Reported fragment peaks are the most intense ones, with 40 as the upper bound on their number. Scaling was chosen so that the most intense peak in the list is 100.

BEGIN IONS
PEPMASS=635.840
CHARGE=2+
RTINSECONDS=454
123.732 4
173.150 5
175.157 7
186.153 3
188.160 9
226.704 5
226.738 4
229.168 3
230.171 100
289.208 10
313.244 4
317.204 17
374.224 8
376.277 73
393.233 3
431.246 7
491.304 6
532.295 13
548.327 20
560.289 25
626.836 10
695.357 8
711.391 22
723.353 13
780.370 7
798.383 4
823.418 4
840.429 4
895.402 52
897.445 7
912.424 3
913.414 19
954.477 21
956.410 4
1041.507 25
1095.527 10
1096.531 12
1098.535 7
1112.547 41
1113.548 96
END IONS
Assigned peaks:
230.171	intact tag
289.208	a1
317.204	b1
374.224	b2
376.277	y1
431.246	b3
491.304	y2
532.295	a4
548.327	y3
560.289	b4
626.836	precursor-H2O^2+
695.357	a5
711.391	y4
723.353	b5
780.370	b6
840.429	y5
895.402	b7
954.477	y7
Likeliest peptide: (+229.16)-SGGEYGDK(+229.16) (0.90)
Mods: a TMT 6/10/11-plex tag on the N-terminus and a TMT 6/10/11-plex tag on K8
Elemental formula: C49[13C]8H89N11[15N]2O19
Monoisotopic mass: 1269.6607 Da
Intensity explained: 60%
Bonds covered: 7 of 7
Observed mass: 1269.665 Da
Stretches of unproven order: none

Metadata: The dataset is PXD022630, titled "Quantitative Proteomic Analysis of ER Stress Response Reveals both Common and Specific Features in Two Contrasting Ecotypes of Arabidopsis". Sample species: Arabidopsis thaliana. Digestion of the proteins employed trypsin. MS instrument: Q Exactive | fragmentation: HCD.